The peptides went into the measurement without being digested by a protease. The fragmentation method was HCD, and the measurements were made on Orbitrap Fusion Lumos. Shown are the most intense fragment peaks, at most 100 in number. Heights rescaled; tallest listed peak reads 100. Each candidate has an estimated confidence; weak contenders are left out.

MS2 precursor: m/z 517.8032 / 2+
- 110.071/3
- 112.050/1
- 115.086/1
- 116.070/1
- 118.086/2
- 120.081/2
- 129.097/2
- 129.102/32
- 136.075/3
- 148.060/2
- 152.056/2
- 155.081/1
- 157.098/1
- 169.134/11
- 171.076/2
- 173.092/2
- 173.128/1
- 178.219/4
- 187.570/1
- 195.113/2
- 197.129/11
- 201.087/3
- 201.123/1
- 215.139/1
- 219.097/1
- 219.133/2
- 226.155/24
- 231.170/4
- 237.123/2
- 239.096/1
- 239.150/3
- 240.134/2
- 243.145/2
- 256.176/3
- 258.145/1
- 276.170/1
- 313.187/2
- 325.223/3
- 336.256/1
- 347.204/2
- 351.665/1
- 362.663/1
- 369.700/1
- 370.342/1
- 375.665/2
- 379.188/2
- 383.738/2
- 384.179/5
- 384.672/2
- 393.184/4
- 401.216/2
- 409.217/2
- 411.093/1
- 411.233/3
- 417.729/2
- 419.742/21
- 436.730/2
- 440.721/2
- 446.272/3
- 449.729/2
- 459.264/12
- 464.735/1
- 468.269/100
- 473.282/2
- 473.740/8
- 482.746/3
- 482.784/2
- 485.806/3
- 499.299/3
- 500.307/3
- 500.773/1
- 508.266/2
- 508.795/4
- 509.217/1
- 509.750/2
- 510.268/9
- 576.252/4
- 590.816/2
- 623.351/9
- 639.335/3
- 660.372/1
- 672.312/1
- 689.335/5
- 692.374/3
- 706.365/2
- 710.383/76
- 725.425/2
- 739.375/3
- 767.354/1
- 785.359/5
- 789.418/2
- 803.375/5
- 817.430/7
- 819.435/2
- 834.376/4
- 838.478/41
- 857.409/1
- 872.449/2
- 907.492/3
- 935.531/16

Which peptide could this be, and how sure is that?
1) VPKSLYRTA, near certain, 99%

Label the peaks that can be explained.
347.204 -> y3 +RTA | 510.268 -> y4 +Y | 623.351 -> y5 +L | 710.383 -> y6 +S | 838.478 -> y7 +K | 419.742 -> y7^2 | 935.531 -> y8 +P | 468.269 -> y8^2 | 197.129 -> b2 +VP | 325.223 -> b3 +K | 473.282 -> b8^2 | 173.092 -> y2-H2O | 692.374 -> y6-H2O | 411.233 -> y7-NH3^2 | 459.264 -> y8-H2O^2 | 169.134 -> a2 | 508.795 -> prec-H2O^2 | 173.128 -> internal SL-CO | 201.123 -> internal SL | 226.155 -> internal PK | 313.187 -> internal PKS | 136.075 -> immonium Y

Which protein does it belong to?
SEC14-like protein 1 (SEC14L1, Q92503), residues 501 to 509.

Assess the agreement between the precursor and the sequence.
Calculated m/z 517.8033 implies an error of -0.2 ppm.

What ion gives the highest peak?
At m/z 468.269 the ion is y8^2, which denotes the last 8 residues (PKSLYRTA), charge 2+.